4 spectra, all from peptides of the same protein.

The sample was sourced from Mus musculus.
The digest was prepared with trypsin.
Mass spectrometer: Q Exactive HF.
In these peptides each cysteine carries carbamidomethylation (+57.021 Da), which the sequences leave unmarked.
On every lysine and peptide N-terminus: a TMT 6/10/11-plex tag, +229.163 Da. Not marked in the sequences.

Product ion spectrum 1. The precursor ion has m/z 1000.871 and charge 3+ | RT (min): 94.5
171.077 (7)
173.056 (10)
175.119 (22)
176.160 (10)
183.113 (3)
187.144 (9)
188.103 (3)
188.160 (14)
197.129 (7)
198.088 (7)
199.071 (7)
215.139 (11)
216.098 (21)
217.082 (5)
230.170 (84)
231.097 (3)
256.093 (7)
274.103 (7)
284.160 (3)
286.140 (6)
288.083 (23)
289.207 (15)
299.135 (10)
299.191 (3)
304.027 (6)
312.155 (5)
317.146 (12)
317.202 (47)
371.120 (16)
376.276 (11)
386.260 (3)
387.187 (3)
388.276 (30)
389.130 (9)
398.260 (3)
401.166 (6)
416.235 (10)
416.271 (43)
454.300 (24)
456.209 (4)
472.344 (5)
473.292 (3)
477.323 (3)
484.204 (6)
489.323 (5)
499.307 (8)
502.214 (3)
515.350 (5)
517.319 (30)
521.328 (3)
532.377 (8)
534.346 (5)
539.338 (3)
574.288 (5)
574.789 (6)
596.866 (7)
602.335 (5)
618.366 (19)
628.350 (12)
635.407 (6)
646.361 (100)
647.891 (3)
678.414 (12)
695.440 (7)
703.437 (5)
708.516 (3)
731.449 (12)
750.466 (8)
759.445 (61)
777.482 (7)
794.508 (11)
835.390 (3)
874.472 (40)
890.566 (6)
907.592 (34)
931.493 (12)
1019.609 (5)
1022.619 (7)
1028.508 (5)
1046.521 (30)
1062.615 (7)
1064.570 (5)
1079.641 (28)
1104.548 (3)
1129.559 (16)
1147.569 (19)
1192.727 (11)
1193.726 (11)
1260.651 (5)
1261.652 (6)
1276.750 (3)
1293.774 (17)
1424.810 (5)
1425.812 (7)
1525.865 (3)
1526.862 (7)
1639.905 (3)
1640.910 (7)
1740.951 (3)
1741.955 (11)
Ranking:
- SVTELN[+0.9840]GDTITNTMTLGDIVYKR, probability 99%
Peak labels: [(173.056, "int(N[+0.9840]G)"), (175.119, "y1"), (187.144, "int(TI-CO)"), (188.103, "int(TN-CO)"), (197.129, "int(TI-H2O)"), (198.088, "int(TN-H2O)"), (199.071, "int(DT-H2O)"), (215.139, "int(TI)"), (216.098, "int(TN)"), (217.082, "int(DT)"), (230.170, "tag ion"), (231.097, "int(TE)"), (256.093, "int(GDT-H2O)"), (274.103, "int(GDT)"), (286.140, "int(LN[+0.9840]G)"), (288.083, "int(N[+0.9840]GD)"), (289.207, "a1"), (299.135, "int(TNT-H2O)"), (317.146, "int(TNT)"), (317.202, "b1"), (387.187, "int(GDTI)"), (388.276, "a2"), (389.130, "int(N[+0.9840]GDT)"), (398.260, "b2-H2O"), (401.166, "int(LN[+0.9840]GD)"), (416.271, "b2"), (454.300, "y5(2+)"), (489.323, "a3"), (499.307, "b3-H2O"), (515.350, "y2-NH3"), (517.319, "b3"), (521.328, "int(YK)"), (532.377, "y2"), (596.866, "y8(2+)"), (618.366, "a4"), (628.350, "b4-H2O"), (646.361, "b4"), (678.414, "y3-NH3"), (695.440, "y3"), (731.449, "a5"), (759.445, "b5"), (777.482, "y4-NH3"), (794.508, "y4"), (874.472, "b6"), (890.566, "y5-NH3"), (907.592, "y5"), (931.493, "b7"), (1022.619, "y6"), (1028.508, "b8-H2O"), (1046.521, "b8"), (1062.615, "y7-NH3"), (1079.641, "y7"), (1129.559, "b9-H2O"), (1147.569, "b9"), (1192.727, "y8"), (1193.726, "y8 13C"), (1260.651, "b10"), (1261.652, "b10 13C"), (1276.750, "y9-NH3"), (1293.774, "y9"), (1424.810, "y10"), (1425.812, "y10 13C"), (1525.865, "y11"), (1639.905, "y12"), (1740.951, "y13")]

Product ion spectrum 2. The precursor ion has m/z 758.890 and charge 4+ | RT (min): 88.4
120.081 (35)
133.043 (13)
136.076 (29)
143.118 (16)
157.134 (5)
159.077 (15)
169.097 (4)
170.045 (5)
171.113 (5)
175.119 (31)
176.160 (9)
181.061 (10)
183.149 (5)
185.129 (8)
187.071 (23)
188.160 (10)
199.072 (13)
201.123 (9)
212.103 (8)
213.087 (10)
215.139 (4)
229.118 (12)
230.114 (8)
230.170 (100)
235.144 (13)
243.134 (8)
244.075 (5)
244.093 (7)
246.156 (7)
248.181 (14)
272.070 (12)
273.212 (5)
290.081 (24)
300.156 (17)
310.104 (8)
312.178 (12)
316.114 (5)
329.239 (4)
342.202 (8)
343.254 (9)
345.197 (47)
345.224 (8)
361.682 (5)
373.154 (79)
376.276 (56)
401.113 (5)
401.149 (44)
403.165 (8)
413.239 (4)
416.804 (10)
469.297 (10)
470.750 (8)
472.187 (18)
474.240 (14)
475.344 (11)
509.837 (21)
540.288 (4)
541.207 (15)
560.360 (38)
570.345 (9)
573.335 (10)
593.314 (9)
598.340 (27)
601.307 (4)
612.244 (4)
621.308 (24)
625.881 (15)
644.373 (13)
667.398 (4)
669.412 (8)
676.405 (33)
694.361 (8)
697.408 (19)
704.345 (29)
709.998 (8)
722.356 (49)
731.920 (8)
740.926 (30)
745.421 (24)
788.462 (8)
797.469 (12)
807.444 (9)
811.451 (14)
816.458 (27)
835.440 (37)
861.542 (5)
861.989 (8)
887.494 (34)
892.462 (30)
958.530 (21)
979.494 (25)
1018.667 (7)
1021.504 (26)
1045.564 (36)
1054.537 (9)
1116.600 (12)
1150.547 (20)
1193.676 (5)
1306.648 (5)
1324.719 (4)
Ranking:
- N[+0.9840]EFTLGEECELETMTGEKVK, probability 99%
Peak labels: [(120.081, "Imm-F"), (133.043, "Imm-C(cam)"), (230.170, "tag ion"), (300.156, "int(LGE)"), (316.114, "int(GEE)"), (345.197, "b1"), (376.276, "y1"), (403.165, "int(CEL)"), (416.804, "y3(2+)"), (474.240, "b2"), (475.344, "y2"), (509.837, "y5(2+)"), (560.360, "y6(2+)"), (593.314, "a3"), (621.308, "b3"), (625.881, "y7(2+)"), (667.398, "y8-H2O(2+)"), (676.405, "y8(2+)"), (694.361, "a4"), (704.345, "b4-H2O"), (722.356, "b4"), (731.920, "y9-H2O(2+)"), (740.926, "y9(2+)"), (788.462, "y10-H2O(2+)"), (797.469, "y10(2+)"), (807.444, "a5"), (835.440, "b5"), (861.989, "y11(2+)"), (892.462, "b6"), (1018.667, "y5"), (1021.504, "b7"), (1150.547, "b8")]

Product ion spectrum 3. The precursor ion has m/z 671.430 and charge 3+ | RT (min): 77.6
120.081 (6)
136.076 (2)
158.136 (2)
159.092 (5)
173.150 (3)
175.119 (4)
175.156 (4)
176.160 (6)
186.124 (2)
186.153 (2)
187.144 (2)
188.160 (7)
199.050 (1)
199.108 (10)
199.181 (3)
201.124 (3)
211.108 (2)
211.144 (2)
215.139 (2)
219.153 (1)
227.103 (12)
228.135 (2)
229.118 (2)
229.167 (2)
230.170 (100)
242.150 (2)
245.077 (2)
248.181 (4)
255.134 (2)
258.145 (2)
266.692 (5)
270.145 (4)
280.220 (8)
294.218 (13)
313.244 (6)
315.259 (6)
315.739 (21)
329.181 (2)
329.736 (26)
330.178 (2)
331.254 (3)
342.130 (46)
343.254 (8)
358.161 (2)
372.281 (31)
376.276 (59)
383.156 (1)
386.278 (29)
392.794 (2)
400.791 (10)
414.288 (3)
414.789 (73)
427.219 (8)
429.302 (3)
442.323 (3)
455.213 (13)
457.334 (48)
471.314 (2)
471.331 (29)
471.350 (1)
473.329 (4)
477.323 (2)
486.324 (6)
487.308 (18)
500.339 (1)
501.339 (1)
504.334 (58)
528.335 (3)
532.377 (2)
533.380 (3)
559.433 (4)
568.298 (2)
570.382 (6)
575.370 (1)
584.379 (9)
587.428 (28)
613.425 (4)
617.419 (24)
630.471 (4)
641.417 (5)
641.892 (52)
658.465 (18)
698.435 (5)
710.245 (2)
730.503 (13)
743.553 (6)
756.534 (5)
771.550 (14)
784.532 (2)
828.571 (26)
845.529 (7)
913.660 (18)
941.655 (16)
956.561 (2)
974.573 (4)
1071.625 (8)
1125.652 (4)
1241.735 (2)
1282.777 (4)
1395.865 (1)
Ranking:
- KAIGLPEDLIQK, probability 99%
Peak labels: [(199.108, "int(PE-CO)"), (201.124, "int(DL-CO)"), (211.144, "int(LP)"), (227.103, "int(PE)"), (229.118, "int(DL)"), (230.170, "tag ion"), (242.150, "int(IQ)"), (245.077, "int(ED)"), (294.218, "b1(2+)"), (329.736, "b2(2+)"), (342.130, "int(PED)"), (358.161, "int(EDL)"), (376.276, "y1"), (386.278, "b3(2+)"), (414.789, "b4(2+)"), (455.213, "int(LPED)"), (471.331, "b5(2+)"), (486.324, "y2-H2O"), (487.308, "y2-NH3"), (504.334, "y2"), (559.433, "a1"), (568.298, "int(PEDLI)"), (575.370, "b7-H2O(2+)"), (584.379, "b7(2+)"), (587.428, "b1"), (617.419, "y3"), (630.471, "a2"), (641.892, "b8(2+)"), (658.465, "b2"), (698.435, "b9(2+)"), (730.503, "y4"), (743.553, "a3"), (771.550, "b3"), (828.571, "b4"), (845.529, "y5"), (913.660, "a5"), (941.655, "b5"), (956.561, "y6-H2O"), (974.573, "y6"), (1071.625, "y7"), (1241.735, "y9"), (1282.777, "b8"), (1395.865, "b9")]

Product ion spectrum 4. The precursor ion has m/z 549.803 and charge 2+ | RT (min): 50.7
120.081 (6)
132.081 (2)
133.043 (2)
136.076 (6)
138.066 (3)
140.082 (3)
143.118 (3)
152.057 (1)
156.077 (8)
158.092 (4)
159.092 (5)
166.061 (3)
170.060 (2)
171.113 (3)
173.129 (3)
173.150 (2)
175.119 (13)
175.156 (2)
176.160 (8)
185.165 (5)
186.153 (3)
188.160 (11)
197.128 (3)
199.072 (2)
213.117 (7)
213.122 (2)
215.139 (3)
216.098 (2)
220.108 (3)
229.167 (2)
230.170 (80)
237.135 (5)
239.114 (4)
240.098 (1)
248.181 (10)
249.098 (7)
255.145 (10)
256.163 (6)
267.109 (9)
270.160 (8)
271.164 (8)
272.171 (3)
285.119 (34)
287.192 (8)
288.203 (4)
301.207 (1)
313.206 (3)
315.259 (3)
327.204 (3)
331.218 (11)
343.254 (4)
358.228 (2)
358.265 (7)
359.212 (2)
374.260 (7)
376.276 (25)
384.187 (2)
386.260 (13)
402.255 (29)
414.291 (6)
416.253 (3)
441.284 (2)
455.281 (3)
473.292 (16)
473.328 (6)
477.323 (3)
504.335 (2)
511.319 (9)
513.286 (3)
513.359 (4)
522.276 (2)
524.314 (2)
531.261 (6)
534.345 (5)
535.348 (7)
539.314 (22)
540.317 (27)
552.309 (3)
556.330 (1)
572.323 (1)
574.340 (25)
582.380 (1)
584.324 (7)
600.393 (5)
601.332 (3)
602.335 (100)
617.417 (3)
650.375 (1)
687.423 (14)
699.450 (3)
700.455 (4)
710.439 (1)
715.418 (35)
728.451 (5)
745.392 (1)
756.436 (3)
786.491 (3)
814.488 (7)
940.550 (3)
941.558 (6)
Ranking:
- GVSEIVHE, probability 98%
Peak labels: [(230.170, "tag ion"), (267.109, "y2-H2O"), (285.119, "y2"), (287.192, "b1"), (358.265, "a2"), (384.187, "y3"), (386.260, "b2"), (455.281, "b3-H2O"), (473.292, "b3"), (574.340, "a4"), (584.324, "b4-H2O"), (602.335, "b4"), (687.423, "a5"), (715.418, "b5"), (786.491, "a6"), (814.488, "b6")]

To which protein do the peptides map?
Fatty acid-binding protein, liver (Fabp1, P12710).

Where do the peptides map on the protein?
KAIGLPEDLIQK (20-31), GVSEIVHE (37-44), NEFTLGEECELETMTGEKVK (61-80), SVTELNGDTITNTMTLGDIVYKR (100-122).

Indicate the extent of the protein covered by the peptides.
Covered: 63 of 127 residues = 50%.